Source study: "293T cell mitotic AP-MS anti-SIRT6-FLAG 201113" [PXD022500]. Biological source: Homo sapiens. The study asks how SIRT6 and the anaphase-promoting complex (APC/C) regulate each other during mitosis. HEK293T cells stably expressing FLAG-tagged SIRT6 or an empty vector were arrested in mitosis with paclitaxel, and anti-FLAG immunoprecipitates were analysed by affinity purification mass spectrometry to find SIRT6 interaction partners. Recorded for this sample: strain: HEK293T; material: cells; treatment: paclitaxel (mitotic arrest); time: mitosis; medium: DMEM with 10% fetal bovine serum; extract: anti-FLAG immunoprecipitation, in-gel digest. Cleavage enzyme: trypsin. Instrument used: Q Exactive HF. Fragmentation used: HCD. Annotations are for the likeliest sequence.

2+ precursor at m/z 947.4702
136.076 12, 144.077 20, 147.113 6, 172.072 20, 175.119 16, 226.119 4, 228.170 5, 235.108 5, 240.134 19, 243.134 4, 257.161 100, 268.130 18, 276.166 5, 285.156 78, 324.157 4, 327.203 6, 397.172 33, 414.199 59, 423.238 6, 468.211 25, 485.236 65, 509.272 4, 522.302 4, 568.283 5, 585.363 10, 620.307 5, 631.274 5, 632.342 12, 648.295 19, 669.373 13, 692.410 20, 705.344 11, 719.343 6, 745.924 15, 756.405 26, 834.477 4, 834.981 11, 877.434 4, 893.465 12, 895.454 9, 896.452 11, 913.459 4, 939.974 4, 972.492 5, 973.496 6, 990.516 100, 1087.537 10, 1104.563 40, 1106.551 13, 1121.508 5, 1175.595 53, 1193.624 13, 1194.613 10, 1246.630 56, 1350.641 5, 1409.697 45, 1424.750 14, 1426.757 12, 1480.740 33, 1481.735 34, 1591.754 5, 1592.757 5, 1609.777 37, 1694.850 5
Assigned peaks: 175.119 y1, 276.166 y2, 423.238 y3, 522.302 y4, 669.373 y5, 756.405 y6, 893.465 y7, 990.516 y8, 1104.563 y9, 1175.595 y10, 1246.630 y11, 1409.697 y12, 1480.740 y13, 1609.777 y14, 172.072 b1, 285.156 b2, 414.199 b3, 485.236 b4, 648.295 b5, 719.343 b6, 973.496 y8-17, 1087.537 y9-17, 1591.754 y14-18, 1592.757 y14-17, 268.130 b2-17, 397.172 b3-17, 468.211 b4-17, 631.274 b5-17, 1121.508 b10-17, 144.077 a1, 257.161 a2, 620.307 a5, 235.108 int(AY), 243.134 int(LE), 136.076 imm(Y), 1481.735 y13 13C
Call: (cam)-NLEAYAANPHSFVFTR - 0.80
Measured neutral mass: 1892.926 Da